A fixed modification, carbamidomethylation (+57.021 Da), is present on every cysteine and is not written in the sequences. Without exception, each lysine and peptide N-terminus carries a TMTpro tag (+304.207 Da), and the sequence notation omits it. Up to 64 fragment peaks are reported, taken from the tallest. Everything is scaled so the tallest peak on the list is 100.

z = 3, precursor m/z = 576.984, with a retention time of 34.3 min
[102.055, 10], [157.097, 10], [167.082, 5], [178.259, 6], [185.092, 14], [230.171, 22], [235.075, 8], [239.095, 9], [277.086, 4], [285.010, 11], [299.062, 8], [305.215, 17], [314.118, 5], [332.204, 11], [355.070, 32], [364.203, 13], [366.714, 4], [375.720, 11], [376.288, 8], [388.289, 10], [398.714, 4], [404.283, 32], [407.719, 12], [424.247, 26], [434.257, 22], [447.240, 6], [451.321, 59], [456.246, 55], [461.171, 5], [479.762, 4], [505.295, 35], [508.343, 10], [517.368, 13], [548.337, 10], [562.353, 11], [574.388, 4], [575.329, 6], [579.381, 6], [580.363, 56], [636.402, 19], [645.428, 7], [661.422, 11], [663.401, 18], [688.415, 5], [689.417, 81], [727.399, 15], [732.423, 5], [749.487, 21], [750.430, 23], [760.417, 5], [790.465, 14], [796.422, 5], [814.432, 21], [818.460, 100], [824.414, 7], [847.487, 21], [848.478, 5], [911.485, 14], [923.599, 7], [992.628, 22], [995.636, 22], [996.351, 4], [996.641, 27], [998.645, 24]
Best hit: EAALEPSM[Oxidation]EK
Confidence in the match: 99%
Elemental formula: C62[13C]14H127N13[15N]4O25S; Calculated mass: 1727.9261 Da; Matched intensity: 66%; Taxon: Mus musculus
What each peak is: [(102.055, "immonium E"), (157.097, "int. PS-CO"), (167.082, "int. PS-H2O"), (185.092, "int. PS"), (235.075, "int. SM[Oxidation]"), (277.086, "int. M[Oxidation]E"), (305.215, "tag ion"), (332.204, "y3-CH4SO²⁺"), (364.203, "y3²⁺"), (375.720, "y4-CH4SO²⁺"), (398.714, "y4-H2O²⁺"), (407.719, "y4²⁺"), (424.247, "y5-CH4SO²⁺"), (434.257, "b1"), (447.240, "y5-H2O²⁺"), (451.321, "y1"), (456.246, "y5²⁺"), (461.171, "int. EPSM[Oxidation]"), (505.295, "b2"), (548.337, "a3"), (562.353, "y2-H2O"), (580.363, "y2"), (661.422, "a4"), (663.401, "y3-CH4SO"), (689.417, "b4"), (727.399, "y3"), (750.430, "y4-CH4SO"), (790.465, "a5"), (796.422, "y4-H2O"), (814.432, "y4"), (818.460, "b5"), (847.487, "y5-CH4SO"), (911.485, "y5")]

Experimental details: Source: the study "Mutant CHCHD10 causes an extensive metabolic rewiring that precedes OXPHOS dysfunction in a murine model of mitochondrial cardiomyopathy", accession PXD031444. The specimen is from Mus musculus. Sample conditions: material: heart. The peptides result from digestion with trypsin. Spectra from Orbitrap Fusion Lumos, fragmentation method HCD.